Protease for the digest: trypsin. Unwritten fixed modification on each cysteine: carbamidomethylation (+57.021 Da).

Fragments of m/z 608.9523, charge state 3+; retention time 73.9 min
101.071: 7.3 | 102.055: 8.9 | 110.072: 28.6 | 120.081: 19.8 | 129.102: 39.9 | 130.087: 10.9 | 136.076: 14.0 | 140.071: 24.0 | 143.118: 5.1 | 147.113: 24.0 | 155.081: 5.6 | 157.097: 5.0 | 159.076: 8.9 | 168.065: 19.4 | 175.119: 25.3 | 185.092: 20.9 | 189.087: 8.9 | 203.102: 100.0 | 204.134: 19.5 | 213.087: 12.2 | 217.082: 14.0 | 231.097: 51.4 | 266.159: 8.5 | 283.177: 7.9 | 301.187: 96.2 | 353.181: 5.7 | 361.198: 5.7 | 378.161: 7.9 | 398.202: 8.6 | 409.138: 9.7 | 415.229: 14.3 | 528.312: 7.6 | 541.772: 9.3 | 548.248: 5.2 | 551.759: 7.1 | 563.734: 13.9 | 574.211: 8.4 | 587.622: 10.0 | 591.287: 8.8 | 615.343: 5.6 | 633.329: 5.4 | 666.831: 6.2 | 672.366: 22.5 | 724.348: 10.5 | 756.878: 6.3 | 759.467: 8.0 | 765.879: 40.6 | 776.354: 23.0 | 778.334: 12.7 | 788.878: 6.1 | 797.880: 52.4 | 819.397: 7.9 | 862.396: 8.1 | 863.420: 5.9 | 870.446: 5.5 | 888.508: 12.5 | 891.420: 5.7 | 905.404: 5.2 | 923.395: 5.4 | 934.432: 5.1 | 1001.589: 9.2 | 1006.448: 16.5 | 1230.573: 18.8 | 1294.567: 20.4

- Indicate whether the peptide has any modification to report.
  Yes, it bears oxidation on M9.

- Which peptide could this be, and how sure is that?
  TEFDREIDM(ox)GSLNPGK, 99%

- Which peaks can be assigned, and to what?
  102.055 (immonium E) | 120.081 (immonium F) | 129.102 (y1-18) | 130.087 (y1-17) | 147.113 (y1) | 155.081 (int(PG)) | 203.102 (a2) | 204.134 (y2) | 213.087 (b2-18) | 231.097 (b2) | 283.177 (y3-18) | 301.187 (y3) | 398.202 (y4-17) | 415.229 (y4) | 528.312 (y5) | 548.248 (int(EFDR)) | 587.622 (precursor-64(3+)) | 615.343 (y6) | 666.831 (y12(2+)) | 672.366 (y7) | 724.348 (y13(2+)) | 765.879 (y14-64(2+)) | 778.334 (b6) | 788.878 (y14-18(2+)) | 797.880 (y14(2+)) | 819.397 (y8) | 862.396 (y15(2+)) | 863.420 (a7) | 891.420 (b7) | 934.432 (y9) | 1006.448 (b8)

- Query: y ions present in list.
  y1, y2, y3, y4, y5, y6, y7, y8, y9, y12, y13, y14 and y15.

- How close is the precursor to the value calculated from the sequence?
  The computed m/z is 608.9526; the error is therefore -0.5 ppm.

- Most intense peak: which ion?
  The peak at m/z 203.102 is assigned to a2, which represents the first 2 residues (TE), charge 1+, minus CO.